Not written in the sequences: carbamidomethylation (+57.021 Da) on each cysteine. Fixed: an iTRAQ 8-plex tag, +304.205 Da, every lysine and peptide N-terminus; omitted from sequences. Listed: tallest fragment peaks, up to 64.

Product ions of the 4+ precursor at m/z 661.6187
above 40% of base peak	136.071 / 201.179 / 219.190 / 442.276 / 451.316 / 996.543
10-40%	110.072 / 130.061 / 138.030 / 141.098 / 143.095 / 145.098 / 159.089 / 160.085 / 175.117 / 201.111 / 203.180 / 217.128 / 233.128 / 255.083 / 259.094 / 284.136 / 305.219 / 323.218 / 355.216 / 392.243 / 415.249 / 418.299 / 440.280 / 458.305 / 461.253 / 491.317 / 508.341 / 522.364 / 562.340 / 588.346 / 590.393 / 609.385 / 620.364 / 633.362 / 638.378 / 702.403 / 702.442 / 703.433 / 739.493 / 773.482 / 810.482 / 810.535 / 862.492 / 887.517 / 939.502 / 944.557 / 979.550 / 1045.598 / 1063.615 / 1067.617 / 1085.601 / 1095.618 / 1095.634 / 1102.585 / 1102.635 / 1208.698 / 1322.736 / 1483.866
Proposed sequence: HPVAETGVIGYIGTGNAPFVALR (confident)
Mods: only the fixed ones; Theoretical neutral mass: 2642.4487 Da; Precursor error: -1.1 ppm; Order not shown by the fragments: P2-A4, E5-T6, Y11-I12, T14-G15, P18-F19, V20-L22
Matched peaks: {"175.117": "y1", "458.305": "y4", "702.442": "y6", "773.482": "y7", "887.517": "y8", "1045.598": "y10", "1102.585": "y11", "442.276": "b1", "355.216": "b4^2", "939.502": "b6", "996.543": "b7", "1095.618": "b8", "1208.698": "b9", "633.362": "b10^2", "588.346": "y5-17", "461.253": "b6-18^2", "1067.617": "a8", "110.072": "Imm-H"}

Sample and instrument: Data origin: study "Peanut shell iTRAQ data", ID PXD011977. The sample was obtained from Arachis hypogaea. Proteins were digested with trypsin. Instrument = TripleTOF 5600.